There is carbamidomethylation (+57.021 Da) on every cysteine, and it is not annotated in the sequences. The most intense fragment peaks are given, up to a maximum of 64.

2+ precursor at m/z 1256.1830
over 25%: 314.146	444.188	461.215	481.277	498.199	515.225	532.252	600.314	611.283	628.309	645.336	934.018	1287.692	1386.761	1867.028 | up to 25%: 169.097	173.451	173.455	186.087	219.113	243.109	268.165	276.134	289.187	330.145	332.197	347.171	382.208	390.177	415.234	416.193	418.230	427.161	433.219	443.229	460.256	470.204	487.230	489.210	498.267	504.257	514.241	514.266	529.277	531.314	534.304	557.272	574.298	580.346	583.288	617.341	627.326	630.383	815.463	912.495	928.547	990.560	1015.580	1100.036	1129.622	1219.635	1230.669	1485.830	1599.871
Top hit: ANQFAIPAVNVVGTNSINAVLEAAK - 98%
Monoisotopic mass: 2510.3493 Da; Mass error: +0.9 ppm; From protein: Fructose-bisphosphate aldolase (fba, A0AA86ALR9); Position in protein: 29-53; Organism: Sulfurospirillum multivorans; Residues whose order the peaks leave open: A1-N2, P7-V9, N18-A19, A23-K25
Matched peaks: int(PA) = 169.097 | b2 = 186.087 | int(FA) = 219.113 | int(NQ) = 243.109 | int(PAV) = 268.165 | int(QF) = 276.134 | y3 = 289.187 | b3 = 314.146 | int(FAI) = 332.197 | int(QFA) = 347.171 | int(PAVN) = 382.208 | int(NQF) = 390.177 | y4 = 418.230 | a4 = 433.219 | b4-NH3 = 444.188 | int(QFAI) = 460.256 | b4 = 461.215 | int(PAVNV) = 481.277 | a5 = 504.257 | b5-H2O = 514.241 | b5-NH3 = 515.225 | y5 = 531.314 | b5 = 532.252 | int(PAVNVV) = 580.346 | a6 = 617.341 | b6-H2O = 627.326 | b6-NH3 = 628.309 | y6 = 630.383 | b6 = 645.336 | y8 = 815.463 | b9 = 912.495 | y9 = 928.547 | y19++ = 934.018 | y20++ = 990.560 | y10 = 1015.580 | y11 = 1129.622 | y12 = 1230.669 | y13 = 1287.692 | y14 = 1386.761 | y15 = 1485.830 | y16 = 1599.871 | y19 = 1867.028

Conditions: The study's record names Sulfurospirillum multivorans and Sulfurospirillum cavolei NBRC 109482. The protein sample was treated with trypsin for digestion. The spectra come from Orbitrap Fusion, and fragmentation was by HCD.